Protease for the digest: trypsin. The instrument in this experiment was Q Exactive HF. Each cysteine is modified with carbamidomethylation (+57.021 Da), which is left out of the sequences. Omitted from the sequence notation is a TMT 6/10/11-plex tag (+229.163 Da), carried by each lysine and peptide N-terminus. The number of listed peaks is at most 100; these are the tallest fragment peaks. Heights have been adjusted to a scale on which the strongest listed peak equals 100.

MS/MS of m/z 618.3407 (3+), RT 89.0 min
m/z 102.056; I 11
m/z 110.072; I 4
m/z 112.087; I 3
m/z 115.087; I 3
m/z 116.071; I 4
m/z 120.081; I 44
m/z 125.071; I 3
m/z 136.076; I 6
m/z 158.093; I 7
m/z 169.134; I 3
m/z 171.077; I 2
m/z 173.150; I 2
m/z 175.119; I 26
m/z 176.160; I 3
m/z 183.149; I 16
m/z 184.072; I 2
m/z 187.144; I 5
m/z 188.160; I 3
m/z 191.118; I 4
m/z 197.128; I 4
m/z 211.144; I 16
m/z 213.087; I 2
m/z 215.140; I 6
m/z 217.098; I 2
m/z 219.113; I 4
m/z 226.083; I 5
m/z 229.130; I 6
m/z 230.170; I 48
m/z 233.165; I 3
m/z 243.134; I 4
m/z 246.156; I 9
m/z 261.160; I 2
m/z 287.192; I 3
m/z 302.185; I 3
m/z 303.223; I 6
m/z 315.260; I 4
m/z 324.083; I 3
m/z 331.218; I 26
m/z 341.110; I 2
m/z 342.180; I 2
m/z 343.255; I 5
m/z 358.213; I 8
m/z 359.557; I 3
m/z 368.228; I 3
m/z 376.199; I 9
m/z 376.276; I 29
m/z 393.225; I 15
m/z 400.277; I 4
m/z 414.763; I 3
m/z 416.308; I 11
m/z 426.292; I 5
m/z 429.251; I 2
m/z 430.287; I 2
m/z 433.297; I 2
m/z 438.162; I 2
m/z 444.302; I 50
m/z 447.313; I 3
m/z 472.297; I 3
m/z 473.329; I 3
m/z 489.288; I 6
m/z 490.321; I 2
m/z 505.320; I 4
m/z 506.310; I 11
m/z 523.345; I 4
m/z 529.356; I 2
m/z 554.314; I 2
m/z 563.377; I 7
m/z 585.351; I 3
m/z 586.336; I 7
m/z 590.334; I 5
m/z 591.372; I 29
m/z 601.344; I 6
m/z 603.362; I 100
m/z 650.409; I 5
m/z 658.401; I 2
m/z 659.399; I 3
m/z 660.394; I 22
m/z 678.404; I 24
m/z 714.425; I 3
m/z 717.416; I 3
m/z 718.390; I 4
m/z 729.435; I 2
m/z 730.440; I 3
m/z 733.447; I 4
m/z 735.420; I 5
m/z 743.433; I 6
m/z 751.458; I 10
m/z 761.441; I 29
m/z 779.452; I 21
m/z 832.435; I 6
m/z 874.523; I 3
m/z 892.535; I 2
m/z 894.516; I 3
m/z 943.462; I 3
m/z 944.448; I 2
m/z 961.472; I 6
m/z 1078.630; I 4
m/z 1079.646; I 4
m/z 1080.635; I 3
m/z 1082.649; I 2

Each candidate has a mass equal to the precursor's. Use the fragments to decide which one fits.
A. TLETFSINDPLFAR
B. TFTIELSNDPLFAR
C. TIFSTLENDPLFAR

Chosen: C (TIFSTLENDPLFAR).

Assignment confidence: 99%
Marked peaks:
  603.36 y5+
  444.30 b2+
  230.17 tag ion
  120.08 immonium F
  761.44 b5-H2O+
  591.37 b3+
  175.12 y1+
  331.22 b1+
  678.40 b4+
  660.39 b4-H2O+
  779.45 b5+
  211.14 internal-PL
  183.15 internal-PL-CO
  393.23 y3+
  102.06 immonium E
  506.31 y4+
  416.31 a2+
  751.46 a5+
  376.20 y3-NH3+
  246.16 y2+
  358.21 internal-PLF
  586.34 y5-NH3+
  563.38 a3+
  158.09 y1-NH3+
  229.13 y2-NH3+
  961.47 y8+
  832.44 y7+
  303.22 a1+
  489.29 y4-NH3+
  215.14 internal-TL
  187.14 internal-TL-CO
  650.41 a4+
  426.29 b2-H2O+
  243.13 internal-LE
  219.11 internal-FA
  197.13 internal-TL-H2O
  718.39 y6+
  191.12 internal-FA-CO
  112.09 immonium R-NH3
  233.17 internal-IF-CO
  943.46 y8-H2O+
  874.52 b6-H2O+
  302.19 y5++
  892.54 b6+
  213.09 internal-DP
  429.25 internal-PLFA
  261.16 internal-IF
  944.45 y8-NH3+